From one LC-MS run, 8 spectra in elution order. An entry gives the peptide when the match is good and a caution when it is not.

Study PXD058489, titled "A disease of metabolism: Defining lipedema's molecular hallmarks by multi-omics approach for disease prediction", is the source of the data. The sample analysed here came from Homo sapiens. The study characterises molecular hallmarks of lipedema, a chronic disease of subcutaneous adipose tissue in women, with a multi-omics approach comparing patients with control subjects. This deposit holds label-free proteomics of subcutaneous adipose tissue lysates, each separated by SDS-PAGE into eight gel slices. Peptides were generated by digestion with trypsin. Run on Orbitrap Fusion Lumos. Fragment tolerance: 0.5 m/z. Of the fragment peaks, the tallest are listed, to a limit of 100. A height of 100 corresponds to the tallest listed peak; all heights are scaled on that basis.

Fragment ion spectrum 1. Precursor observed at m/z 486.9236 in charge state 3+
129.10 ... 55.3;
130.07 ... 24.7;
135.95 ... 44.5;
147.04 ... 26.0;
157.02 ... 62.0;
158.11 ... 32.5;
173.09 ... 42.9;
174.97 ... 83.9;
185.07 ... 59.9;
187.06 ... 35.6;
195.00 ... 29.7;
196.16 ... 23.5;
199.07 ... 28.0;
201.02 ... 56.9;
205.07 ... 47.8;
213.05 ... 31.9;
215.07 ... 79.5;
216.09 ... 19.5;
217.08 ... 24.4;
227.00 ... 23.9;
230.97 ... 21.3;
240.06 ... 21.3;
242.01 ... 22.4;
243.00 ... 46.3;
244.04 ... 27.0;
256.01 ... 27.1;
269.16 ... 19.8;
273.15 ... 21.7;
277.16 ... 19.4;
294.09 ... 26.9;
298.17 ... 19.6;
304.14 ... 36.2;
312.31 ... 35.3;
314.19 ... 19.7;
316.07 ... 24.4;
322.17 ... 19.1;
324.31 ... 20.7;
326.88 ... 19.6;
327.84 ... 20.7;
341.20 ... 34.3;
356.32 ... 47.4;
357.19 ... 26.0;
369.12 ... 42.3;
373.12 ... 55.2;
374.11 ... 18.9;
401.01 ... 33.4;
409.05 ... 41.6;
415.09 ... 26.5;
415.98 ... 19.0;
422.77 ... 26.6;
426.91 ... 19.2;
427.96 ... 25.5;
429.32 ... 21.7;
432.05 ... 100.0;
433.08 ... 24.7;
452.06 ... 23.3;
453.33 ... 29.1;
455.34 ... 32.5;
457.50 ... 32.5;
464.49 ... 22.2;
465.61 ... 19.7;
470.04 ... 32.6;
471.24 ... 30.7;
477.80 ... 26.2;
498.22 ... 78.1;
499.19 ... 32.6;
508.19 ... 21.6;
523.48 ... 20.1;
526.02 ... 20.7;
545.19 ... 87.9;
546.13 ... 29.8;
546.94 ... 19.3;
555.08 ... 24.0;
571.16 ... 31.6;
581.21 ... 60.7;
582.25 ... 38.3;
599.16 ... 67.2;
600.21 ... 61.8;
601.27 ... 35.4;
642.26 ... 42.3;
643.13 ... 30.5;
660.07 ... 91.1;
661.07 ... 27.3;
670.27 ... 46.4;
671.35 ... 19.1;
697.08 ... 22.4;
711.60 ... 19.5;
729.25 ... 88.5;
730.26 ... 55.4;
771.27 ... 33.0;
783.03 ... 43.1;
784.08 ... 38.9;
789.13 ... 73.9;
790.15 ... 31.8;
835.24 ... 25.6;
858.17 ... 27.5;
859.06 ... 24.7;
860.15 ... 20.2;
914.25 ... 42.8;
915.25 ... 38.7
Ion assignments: {"157.02": "y1-H2O+", "174.97": "y1+", "227.00": "b3++", "273.15": "y4++", "304.14": "y2+", "401.01": "b6++", "415.09": "y3-NH3+", "432.05": "y3+", "433.08": "y3+ 13C", "457.50": "b7++", "545.19": "y4+", "546.13": "y4+ 13C", "642.26": "b10++", "729.25": "y6+ or b5+"}
Putative IDs:
* HEWFEAILKER isolated at M+1 | likely, 80%
Observed mass: 1457.749 Da (M+1 peak)

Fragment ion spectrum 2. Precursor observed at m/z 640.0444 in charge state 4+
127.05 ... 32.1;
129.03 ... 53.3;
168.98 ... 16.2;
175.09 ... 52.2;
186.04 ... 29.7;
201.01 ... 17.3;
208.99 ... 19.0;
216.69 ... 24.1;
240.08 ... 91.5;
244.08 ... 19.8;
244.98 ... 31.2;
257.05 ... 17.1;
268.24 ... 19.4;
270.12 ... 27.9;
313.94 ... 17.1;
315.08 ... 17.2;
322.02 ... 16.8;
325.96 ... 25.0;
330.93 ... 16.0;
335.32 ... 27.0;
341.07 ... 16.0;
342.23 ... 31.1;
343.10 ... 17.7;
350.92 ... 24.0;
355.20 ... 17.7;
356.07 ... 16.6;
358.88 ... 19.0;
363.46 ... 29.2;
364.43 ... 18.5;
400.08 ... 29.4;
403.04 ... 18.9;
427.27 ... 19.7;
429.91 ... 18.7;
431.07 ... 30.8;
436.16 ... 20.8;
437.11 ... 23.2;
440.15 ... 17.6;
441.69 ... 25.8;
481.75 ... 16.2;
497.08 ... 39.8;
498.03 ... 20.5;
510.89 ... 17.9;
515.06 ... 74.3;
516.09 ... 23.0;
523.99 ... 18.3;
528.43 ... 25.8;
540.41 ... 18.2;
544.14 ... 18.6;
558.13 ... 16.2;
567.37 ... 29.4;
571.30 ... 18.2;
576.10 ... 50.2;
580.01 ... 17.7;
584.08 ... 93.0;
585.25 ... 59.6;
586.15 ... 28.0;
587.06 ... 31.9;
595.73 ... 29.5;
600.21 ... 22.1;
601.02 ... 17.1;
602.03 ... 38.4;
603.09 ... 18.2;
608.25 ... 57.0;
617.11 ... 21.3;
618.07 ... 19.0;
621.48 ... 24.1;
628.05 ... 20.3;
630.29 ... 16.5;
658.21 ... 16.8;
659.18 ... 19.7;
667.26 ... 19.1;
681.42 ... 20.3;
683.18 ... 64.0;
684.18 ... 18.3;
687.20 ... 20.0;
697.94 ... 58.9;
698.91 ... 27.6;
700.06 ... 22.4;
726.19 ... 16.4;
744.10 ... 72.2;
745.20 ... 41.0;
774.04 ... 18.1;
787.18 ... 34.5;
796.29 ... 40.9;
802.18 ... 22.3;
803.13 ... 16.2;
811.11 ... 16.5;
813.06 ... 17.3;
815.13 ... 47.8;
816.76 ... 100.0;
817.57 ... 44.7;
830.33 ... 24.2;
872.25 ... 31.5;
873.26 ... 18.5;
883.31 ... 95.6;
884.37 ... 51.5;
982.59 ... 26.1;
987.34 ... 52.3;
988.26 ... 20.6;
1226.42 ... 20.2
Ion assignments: {"129.03": "a1+", "175.09": "y1+", "257.05": "a2+", "342.23": "y6++", "400.08": "b3+", "440.15": "y3+", "497.08": "y4+", "515.06": "b4+", "516.09": "b4+ 13C", "558.13": "b11++ or a5+", "584.08": "y5+", "602.03": "b12++", "659.18": "a6+", "683.18": "y6+", "684.18": "y6+ 13C", "687.20": "b6+", "726.19": "b7-H2O+", "744.10": "b7+", "745.20": "b7+ 13C", "796.29": "y7+", "815.13": "b8+", "872.25": "b9+", "873.26": "b9+ 13C", "883.31": "y8+", "884.37": "y8+ 13C", "987.34": "b19++", "1226.42": "y11+"}
Putative IDs:
* RQDDATGAGQDSEN[Deamidated]EVSLVSGHQR | likely, 80%
* RQDDATGAGQ[Deamidated]DSENEVSLVSGHQR | unlikely, 10%
Too few site-determining ions to place the modification firmly.
Protein match: Ankyrin-1 (ANK1, P16157)
Taxon: Homo sapiens
Observed mass: 2556.148 Da

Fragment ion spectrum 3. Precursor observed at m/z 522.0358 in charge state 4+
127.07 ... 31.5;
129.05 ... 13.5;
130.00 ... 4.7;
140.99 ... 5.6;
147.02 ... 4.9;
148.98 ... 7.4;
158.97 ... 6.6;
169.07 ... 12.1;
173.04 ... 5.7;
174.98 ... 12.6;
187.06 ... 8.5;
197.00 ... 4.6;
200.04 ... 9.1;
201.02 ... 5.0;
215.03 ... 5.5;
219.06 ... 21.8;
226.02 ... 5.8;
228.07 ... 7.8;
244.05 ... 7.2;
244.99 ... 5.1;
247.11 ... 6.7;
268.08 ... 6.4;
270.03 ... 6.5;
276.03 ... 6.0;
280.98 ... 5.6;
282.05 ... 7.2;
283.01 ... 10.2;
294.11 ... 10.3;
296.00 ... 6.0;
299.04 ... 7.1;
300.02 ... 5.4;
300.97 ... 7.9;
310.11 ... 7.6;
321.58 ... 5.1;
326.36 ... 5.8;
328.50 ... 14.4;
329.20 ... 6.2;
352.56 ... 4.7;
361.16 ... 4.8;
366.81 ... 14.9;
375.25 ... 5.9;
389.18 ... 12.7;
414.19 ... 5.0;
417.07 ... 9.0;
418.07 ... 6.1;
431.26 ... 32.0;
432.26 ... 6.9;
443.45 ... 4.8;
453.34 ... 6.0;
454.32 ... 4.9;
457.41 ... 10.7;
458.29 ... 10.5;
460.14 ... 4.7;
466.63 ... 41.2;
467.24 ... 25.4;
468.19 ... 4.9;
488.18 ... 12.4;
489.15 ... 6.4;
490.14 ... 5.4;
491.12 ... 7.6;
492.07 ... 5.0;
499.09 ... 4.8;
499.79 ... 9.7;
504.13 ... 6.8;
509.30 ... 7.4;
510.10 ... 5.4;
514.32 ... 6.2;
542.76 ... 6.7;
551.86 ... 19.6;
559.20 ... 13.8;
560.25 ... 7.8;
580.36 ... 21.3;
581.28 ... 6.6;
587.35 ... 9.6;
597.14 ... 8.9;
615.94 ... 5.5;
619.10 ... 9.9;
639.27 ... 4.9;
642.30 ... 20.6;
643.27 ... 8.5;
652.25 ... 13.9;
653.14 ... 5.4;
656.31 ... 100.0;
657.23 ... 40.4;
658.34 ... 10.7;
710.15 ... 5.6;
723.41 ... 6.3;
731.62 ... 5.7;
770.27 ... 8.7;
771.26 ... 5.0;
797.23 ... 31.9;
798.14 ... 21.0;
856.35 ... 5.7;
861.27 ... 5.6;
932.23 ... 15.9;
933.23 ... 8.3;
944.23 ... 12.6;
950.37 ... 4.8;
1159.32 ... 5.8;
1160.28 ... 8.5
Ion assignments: {"174.98": "y1+", "197.00": "a2+", "276.03": "y2+", "366.81": "b7++", "389.18": "y3+", "431.26": "b8++", "466.63": "b9++", "488.18": "y4+", "551.86": "b11++ or y16+++", "559.20": "y5+", "580.36": "b12++", "619.10": "b6+", "639.27": "y6-NH3+", "656.31": "y6+", "657.23": "y6+ 13C", "861.27": "b8+", "932.23": "b9+", "933.23": "b9+ 13C"}
Putative IDs:
* HSHAGELEALGGVK[Carbamyl]PAVLTR | probable, 90%
Elemental formula: C90H149N29O28
Intensity explained: 35%
Protein match: Band 3 anion transport protein (SLC4A1, P02730)
Taxon: Homo sapiens
Observed mass: 2084.114 Da

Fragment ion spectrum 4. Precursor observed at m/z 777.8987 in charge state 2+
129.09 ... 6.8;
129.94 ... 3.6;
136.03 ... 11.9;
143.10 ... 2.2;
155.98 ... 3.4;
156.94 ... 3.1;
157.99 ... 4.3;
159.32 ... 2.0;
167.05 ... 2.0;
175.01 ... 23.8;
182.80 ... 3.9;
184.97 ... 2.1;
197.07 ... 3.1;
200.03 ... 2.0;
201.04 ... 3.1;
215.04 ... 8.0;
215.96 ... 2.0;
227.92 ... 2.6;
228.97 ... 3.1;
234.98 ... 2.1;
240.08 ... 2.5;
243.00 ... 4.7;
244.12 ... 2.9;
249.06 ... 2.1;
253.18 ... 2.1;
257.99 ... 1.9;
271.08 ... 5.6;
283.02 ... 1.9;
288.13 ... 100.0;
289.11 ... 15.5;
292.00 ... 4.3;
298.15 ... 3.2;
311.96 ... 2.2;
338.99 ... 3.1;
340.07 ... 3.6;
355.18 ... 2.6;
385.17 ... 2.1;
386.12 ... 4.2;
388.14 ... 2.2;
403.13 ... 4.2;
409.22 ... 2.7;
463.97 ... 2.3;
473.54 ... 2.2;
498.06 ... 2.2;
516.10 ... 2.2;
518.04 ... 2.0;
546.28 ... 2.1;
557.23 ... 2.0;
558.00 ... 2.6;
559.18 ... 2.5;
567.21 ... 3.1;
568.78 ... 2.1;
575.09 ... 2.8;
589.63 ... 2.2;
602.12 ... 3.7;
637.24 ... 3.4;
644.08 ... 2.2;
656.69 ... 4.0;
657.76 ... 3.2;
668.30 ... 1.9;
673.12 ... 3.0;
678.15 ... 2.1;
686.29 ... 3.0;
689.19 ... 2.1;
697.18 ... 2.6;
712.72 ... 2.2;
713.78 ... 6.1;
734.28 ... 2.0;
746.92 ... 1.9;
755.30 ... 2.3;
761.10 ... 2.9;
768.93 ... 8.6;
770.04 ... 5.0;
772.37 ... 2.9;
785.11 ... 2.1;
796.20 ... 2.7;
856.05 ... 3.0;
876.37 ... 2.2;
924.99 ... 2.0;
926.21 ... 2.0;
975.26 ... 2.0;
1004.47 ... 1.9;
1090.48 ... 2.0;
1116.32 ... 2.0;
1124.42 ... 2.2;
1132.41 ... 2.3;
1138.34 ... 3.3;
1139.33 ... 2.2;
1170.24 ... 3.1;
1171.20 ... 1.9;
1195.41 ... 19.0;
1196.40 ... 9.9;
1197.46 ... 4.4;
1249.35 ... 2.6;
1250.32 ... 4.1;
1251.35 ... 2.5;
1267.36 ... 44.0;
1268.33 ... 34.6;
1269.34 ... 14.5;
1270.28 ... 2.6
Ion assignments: -
Putative IDs: unknown
Observed mass: 1553.783 Da

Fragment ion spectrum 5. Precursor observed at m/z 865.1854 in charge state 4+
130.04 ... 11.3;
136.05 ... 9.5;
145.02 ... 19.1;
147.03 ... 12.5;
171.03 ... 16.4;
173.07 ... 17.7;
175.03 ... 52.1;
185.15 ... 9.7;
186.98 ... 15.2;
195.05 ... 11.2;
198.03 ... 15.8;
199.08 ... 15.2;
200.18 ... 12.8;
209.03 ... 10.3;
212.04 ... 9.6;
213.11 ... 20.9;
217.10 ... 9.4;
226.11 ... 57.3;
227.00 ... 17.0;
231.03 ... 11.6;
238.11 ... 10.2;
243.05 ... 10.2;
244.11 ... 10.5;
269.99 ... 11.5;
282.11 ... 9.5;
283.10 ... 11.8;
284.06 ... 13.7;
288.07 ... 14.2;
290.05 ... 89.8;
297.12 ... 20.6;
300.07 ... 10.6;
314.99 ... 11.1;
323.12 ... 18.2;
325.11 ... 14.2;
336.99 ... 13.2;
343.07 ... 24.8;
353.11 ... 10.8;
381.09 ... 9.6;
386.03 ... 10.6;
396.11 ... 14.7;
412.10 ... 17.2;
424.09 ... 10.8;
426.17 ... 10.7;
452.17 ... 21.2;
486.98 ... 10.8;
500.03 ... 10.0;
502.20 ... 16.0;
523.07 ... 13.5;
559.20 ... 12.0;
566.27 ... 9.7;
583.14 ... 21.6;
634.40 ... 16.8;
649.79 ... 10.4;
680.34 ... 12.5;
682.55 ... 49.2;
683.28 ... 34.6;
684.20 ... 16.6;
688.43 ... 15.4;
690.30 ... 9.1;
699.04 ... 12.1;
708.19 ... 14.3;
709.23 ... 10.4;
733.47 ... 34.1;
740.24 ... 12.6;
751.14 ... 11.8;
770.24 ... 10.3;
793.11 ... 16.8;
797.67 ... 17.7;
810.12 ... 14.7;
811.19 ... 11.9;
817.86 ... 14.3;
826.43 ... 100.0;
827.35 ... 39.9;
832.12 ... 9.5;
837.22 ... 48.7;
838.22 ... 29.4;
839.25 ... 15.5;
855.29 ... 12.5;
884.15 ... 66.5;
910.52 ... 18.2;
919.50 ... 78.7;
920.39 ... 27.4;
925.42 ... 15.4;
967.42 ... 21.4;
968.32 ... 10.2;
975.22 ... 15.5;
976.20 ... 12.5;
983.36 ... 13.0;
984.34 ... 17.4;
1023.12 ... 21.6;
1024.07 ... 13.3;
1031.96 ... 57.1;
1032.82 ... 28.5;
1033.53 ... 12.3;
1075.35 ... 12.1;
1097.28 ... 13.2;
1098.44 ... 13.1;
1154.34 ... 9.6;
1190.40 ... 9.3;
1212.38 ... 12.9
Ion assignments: {"145.02": "a2+", "173.07": "b2+", "175.03": "y1+", "290.05": "y2+", "502.20": "y4+", "559.20": "b6+", "683.28": "y12++", "733.47": "y13++", "826.43": "y24+++ or y15++", "884.15": "y16++", "919.50": "y17++", "1031.96": "y19++"}
Putative IDs:
* TASTPTPPQTGGGLEPQAN[Deamidated]GETPQVAVIVRPDDR | probable, 90%
Elemental formula: C146H237N43O54
Intensity explained: 30%
Protein match: Eukaryotic translation initiation factor 4 gamma 1 (EIF4G1, Q04637)
Taxon: Homo sapiens
Observed mass: 3456.712 Da

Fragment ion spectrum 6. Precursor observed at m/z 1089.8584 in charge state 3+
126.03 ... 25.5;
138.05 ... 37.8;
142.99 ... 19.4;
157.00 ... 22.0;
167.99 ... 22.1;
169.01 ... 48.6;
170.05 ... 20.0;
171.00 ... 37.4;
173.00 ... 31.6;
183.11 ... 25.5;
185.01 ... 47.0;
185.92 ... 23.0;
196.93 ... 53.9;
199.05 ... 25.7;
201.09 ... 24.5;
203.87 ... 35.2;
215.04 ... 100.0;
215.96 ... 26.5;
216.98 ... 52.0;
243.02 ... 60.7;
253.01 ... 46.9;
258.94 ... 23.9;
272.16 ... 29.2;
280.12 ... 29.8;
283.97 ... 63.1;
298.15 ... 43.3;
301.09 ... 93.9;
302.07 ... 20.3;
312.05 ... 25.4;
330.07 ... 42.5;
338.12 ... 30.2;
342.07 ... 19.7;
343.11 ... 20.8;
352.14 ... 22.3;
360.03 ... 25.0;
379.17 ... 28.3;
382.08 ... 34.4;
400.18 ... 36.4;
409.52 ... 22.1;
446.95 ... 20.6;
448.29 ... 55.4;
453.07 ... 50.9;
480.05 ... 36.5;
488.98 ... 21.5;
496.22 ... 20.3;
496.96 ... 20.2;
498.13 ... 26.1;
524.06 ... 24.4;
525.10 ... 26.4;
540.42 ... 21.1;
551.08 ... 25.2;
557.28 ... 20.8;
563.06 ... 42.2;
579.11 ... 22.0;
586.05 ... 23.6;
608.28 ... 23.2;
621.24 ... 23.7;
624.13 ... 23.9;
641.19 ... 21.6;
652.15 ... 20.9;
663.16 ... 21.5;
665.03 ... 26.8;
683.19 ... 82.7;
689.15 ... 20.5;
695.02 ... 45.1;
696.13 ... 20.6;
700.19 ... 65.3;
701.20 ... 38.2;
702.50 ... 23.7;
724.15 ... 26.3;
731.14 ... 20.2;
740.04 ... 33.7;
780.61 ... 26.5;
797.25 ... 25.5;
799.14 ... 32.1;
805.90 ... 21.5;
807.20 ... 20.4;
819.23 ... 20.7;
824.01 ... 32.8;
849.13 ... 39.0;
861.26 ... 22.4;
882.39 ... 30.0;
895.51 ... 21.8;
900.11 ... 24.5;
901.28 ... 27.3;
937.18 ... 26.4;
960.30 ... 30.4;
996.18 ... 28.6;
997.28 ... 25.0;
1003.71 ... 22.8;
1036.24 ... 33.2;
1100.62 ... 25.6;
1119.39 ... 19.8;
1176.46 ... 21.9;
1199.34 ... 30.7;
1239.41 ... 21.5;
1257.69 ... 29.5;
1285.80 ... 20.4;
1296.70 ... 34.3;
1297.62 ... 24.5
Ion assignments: {"203.87": "y2+", "215.04": "a2+", "243.02": "b2+", "301.09": "y3+", "312.05": "b3-H2O+", "330.07": "b3+", "400.18": "y7++", "448.29": "y4+", "563.06": "y5+", "689.15": "b6+", "700.19": "y6+", "701.20": "y6+ 13C", "799.14": "y7+", "882.39": "y8-H2O+", "1100.62": "y10+", "1199.34": "y11+", "1296.70": "y12+", "1297.62": "y12+ 13C"}
Putative IDs:
* LESEETM[Oxidation]VLEAHDAQGDVPVTVTVHDFPGK isolated at M+1 | probable, 90%
Elemental formula: C141H220N36O51S
Intensity explained: 25%
Observed mass: 3266.553 Da (M+1 peak)

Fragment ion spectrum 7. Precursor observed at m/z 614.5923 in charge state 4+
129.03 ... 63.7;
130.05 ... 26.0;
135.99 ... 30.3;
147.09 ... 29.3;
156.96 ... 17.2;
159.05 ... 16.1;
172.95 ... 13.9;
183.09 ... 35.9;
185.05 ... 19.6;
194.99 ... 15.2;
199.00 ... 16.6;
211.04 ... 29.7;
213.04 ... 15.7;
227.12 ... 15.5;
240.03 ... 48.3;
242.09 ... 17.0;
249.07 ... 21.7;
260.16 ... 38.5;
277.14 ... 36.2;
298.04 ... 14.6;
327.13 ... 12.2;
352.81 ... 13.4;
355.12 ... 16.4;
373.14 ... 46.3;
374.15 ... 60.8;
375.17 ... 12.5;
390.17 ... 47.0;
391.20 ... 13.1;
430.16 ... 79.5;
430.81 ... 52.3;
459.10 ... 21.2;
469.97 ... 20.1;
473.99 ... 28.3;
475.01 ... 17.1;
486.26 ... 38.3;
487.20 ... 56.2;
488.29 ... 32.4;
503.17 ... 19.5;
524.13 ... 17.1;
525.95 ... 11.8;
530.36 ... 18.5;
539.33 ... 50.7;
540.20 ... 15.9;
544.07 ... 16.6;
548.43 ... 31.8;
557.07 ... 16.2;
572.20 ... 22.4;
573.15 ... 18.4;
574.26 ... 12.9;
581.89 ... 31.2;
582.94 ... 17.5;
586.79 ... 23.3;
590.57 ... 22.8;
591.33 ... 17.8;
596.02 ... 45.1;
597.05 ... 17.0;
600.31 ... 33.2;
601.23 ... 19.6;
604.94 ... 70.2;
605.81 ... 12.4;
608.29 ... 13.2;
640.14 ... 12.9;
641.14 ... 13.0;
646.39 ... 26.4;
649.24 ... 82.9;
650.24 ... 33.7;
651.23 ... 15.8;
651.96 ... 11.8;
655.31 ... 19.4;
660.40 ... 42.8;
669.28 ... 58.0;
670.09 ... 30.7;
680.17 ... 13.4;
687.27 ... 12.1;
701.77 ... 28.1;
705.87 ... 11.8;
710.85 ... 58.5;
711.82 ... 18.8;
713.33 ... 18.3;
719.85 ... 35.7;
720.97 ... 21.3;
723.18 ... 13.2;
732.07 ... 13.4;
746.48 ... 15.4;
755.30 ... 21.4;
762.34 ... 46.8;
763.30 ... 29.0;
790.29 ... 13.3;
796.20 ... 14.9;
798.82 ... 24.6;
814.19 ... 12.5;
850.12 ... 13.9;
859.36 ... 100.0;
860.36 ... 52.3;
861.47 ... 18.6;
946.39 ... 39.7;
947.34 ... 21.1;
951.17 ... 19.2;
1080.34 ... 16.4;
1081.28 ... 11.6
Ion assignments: {"129.03": "y1-H2O+", "135.99": "immonium Y", "147.09": "y1+", "240.03": "b2-H2O+", "242.09": "y2-H2O+", "260.16": "y2+", "355.12": "y3-H2O+ or b3-H2O+", "373.14": "y3+", "430.16": "y7++", "469.97": "b4-H2O+", "486.26": "y4+", "548.43": "b10++", "604.94": "b11++", "640.14": "b6-H2O+", "641.14": "b6-NH3+", "649.24": "y5+", "650.24": "y5+ 13C", "669.28": "b12++", "719.85": "b13++", "755.30": "b14++", "762.34": "y6+", "763.30": "y6+ 13C", "796.20": "b7-H2O+", "798.82": "b15++", "814.19": "b7+", "859.36": "y7+", "860.36": "y7+ 13C", "946.39": "y8+", "947.34": "y8+ 13C"}
Putative IDs:
* EKDN[Deamidated]GIRPPSLETASPLYLLLK | probable, 90%
Elemental formula: C111H183N27O35
Intensity explained: 41%
Protein match: Protein 4.2 (EPB42, P16452)
Taxon: Homo sapiens
Observed mass: 2454.340 Da

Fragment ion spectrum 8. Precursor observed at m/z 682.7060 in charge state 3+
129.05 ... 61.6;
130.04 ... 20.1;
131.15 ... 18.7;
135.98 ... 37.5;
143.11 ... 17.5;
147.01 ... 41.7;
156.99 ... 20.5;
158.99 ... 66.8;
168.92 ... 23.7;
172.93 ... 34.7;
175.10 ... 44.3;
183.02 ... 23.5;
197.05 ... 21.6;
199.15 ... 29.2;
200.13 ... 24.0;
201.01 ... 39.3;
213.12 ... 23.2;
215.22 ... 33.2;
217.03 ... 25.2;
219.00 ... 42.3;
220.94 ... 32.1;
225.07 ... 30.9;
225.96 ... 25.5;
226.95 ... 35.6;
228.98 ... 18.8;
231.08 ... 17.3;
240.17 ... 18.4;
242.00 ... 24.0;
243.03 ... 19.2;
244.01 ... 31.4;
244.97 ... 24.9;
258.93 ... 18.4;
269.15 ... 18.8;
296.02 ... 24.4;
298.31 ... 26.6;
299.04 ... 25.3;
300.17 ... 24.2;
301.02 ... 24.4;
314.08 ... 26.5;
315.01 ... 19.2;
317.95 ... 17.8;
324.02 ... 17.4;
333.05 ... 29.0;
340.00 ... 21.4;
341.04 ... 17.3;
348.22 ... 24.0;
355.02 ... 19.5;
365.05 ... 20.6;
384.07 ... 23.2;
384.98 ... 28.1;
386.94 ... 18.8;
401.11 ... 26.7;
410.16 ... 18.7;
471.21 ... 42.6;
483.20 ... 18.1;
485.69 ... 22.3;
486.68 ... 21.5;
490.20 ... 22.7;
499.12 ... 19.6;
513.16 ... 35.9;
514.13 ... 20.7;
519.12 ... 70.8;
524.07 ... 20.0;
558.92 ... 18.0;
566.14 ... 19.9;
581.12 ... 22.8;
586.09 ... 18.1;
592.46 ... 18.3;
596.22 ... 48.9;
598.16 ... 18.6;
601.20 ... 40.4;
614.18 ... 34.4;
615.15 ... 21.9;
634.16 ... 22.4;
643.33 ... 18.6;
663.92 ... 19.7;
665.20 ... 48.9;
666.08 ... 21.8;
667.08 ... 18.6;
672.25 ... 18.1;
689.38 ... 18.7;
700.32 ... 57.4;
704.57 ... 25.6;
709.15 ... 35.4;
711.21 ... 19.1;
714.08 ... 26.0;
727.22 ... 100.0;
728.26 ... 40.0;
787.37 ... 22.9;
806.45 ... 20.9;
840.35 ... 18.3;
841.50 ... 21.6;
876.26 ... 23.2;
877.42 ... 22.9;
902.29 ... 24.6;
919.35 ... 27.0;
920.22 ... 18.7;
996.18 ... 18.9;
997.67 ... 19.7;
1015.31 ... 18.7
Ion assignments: -
Putative IDs: unknown
Observed mass: 2045.096 Da